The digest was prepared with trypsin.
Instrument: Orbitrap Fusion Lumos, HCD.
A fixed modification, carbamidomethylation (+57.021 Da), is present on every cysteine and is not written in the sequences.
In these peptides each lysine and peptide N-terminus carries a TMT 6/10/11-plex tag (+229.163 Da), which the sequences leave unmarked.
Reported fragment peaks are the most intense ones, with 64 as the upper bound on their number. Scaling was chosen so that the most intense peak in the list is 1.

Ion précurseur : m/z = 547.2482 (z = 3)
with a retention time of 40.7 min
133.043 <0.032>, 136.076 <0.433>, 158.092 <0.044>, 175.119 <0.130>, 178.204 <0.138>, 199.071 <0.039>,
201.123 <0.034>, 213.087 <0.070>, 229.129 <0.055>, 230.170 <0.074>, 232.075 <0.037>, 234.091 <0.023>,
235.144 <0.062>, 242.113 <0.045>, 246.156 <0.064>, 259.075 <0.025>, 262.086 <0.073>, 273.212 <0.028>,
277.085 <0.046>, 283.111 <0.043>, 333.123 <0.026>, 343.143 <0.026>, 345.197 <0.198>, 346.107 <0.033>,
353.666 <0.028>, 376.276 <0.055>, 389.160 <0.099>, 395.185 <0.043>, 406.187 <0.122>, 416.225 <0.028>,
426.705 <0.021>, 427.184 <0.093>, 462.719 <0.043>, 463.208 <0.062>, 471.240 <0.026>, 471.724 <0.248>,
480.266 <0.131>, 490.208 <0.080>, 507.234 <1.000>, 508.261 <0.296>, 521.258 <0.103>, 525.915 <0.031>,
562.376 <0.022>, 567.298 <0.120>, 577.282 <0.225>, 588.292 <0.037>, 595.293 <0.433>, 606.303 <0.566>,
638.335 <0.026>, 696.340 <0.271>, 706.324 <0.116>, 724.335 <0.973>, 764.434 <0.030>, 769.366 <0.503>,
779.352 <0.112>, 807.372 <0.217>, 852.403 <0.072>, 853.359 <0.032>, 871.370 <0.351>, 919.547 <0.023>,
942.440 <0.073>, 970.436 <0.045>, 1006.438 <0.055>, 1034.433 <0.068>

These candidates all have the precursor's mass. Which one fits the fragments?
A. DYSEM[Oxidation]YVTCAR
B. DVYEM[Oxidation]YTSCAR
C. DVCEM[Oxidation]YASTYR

A; DYSEM[Oxidation]YVTCAR.

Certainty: 99%
Fragment matches: imm C(cam) = 133.043, imm Y = 136.076, y1-NH3+ = 158.092, y1+ = 175.119, int VT = 201.123, y2-NH3+ = 229.129, whole tag = 230.170, int CA = 232.075, int TC-CO = 234.091, y2+ = 246.156, int EM[Oxidation]-H2O = 259.075, int TC = 262.086, int EM[Oxidation] = 277.085, int TCA = 333.123, b1+ = 345.197, y3-NH3+ = 389.160, y3+ = 406.187, a2+ = 480.266, y4-NH3+ = 490.208, y4+ = 507.234, b2+ = 508.261, precursor-CH4SO+++ = 525.915, a3+ = 567.298, b3-H2O+ = 577.282, y5-H2O+ = 588.292, b3+ = 595.293, y5+ = 606.303, a4+ = 696.340, b4-H2O+ = 706.324, b4+ = 724.335, y6+ = 769.366, b5-CH4SO+ = 807.372, y7-CH4SO+ = 852.403, b5-H2O+ = 853.359, b5+ = 871.370, b6-CH4SO+ = 970.436, a6+ = 1006.438, b6+ = 1034.433